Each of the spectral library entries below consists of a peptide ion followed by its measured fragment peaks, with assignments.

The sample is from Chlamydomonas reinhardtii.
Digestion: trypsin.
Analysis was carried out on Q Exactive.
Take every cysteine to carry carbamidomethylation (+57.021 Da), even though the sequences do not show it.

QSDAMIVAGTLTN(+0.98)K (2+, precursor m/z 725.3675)
256.090 | 3
296.090 | 20
313.119 | 19 [b3-H2O]
332.397 | 2
339.134 | 14
363.187 | 15 [y3]
385.138 | 35 [b4-NH3]
385.972 | 7
402.164 | 26 [b4]
431.196 | 10 [internal DAMI]
440.180 | 10
466.194 | 9
473.206 | 16
476.272 | 7 [y4]
478.218 | 4
515.192 | 10 [b5-H2O]
516.175 | 12 [b5-NH3]
533.198 | 12 [b5]
551.254 | 11
561.324 | 14
570.264 | 19
572.269 | 12
581.291 | 13
599.324 | 17
618.294 | 8
631.252 | 11
632.858 | 9
634.336 | 7 [y6]
647.260 | 12
656.401 | 8
687.371 | 10 [y7-H2O]
697.306 | 2
705.287 | 11
705.362 | 7
705.383 | 7 [y7]
715.320 | 18
716.361 | 72 [precursor-H2O(2+)]
716.407 | 2
717.035 | 10
717.642 | 7
741.365 | 3
745.347 | 9 [b7]
747.355 | 3
757.422 | 7
773.433 | 15
786.421 | 12 [y8-H2O]
798.396 | 11 [b8-H2O]
804.447 | 100 [y8]
805.416 | 8
817.395 | 10
887.436 | 10
917.391 | 11
917.527 | 46 [y9]
1119.611 | 6 [y11]
1120.627 | 15
1170.608 | 7
1234.608 | 6
1238.482 | 8
Assignment confidence: 98%